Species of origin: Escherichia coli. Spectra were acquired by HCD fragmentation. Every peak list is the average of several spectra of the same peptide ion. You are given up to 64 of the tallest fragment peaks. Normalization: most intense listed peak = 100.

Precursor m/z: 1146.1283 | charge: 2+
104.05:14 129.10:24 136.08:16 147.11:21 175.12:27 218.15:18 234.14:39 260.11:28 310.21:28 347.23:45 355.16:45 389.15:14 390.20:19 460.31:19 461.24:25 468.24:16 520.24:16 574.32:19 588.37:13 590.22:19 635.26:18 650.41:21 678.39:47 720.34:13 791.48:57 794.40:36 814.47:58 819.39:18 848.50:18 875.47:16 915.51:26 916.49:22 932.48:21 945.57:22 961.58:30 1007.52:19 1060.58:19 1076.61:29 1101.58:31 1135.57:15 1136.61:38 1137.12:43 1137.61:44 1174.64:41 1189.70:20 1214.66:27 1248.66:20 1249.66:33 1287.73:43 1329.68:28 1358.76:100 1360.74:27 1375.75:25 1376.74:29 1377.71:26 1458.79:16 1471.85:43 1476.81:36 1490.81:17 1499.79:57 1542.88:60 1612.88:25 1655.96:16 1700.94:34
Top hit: LTLVN(deam)HLGIDLGETPEQILSK
Match probability: 99%
Mods: deamidation on N5 | Elemental formula: C102H171N25O34 | Monoisotopic mass: 2290.2420 Da | Bond coverage: 13 of 20 | Species: Escherichia coli | Order not fixed by the main ion series: L1-N5, G8-I9, G12-E13, P15-E16
Peak assignments:
129.10  y1-H2O
147.11  y1
234.14  y2
310.21  b3-H2O
347.23  y3
355.16  internal PEQ
460.31  y4
468.24  internal PEQI
588.37  y5
814.47  y7
875.47  y16^2
915.51  y8
1101.58  y10
1137.12  parent-H2O^2
1137.61  parent-NH3^2
1214.66  y11
1329.68  y12
1376.74  b13
1499.79  y14
1612.88  y15